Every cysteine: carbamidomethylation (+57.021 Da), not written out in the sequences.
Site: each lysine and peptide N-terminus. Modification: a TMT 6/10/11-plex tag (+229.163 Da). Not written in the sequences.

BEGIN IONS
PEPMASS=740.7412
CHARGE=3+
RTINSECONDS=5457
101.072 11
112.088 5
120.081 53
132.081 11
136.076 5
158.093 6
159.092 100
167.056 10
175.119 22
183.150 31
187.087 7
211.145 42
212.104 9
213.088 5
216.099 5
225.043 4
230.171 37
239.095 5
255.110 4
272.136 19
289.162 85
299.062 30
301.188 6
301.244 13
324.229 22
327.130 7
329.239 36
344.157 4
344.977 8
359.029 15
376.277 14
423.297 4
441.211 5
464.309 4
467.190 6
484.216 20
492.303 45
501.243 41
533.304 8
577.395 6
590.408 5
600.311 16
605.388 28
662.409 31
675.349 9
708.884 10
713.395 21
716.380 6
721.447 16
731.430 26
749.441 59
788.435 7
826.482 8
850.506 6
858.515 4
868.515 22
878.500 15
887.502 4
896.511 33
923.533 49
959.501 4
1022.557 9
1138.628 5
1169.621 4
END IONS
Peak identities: 101.072 (immonium Q), 112.088 (immonium R-NH3), 120.081 (immonium F), 136.076 (immonium Y), 158.093 (y1-NH3+), 159.092 (immonium W), 175.119 (y1+), 183.150 (int. PL-CO), 211.145 (int. PL), 213.088 (int. PD), 216.099 (int. SQ), 230.171 (whole tag), 272.136 (y2-NH3+), 289.162 (y2+), 301.244 (a1+), 324.229 (int. PLL), 327.130 (int. PDN), 329.239 (b1+), 423.297 (int. PLLV), 464.309 (a2+), 484.216 (y4-NH3+), 492.303 (b2+), 501.243 (y4+), 577.395 (a3+), 600.311 (y5+), 605.388 (b3+), 662.409 (b4+), 713.395 (y6+), 721.447 (a5+), 731.430 (b5-H2O+), 749.441 (b5+), 826.482 (y7+), 868.515 (a6+), 878.500 (b6-H2O+), 896.511 (b6+), 923.533 (y8+), 1138.628 (y10+), 1169.621 (b8+)
Interpretation: VYIGSFWSQPLLVPDNR
Match confidence: 0.99
Elemental formula: C102[13C]4H159N24[15N]O27
Error: +3.4 ppm
Share of listed intensity explained: 82%
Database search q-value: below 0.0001
Source protein: EH domain-containing protein 2 (Ehd2, Q8BH64)

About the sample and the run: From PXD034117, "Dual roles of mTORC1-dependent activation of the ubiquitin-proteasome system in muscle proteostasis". Sample species: Mus musculus. Conditions of this sample: material: skeletal muscle. Protease for the digest: trypsin. Instrument = Q Exactive HF.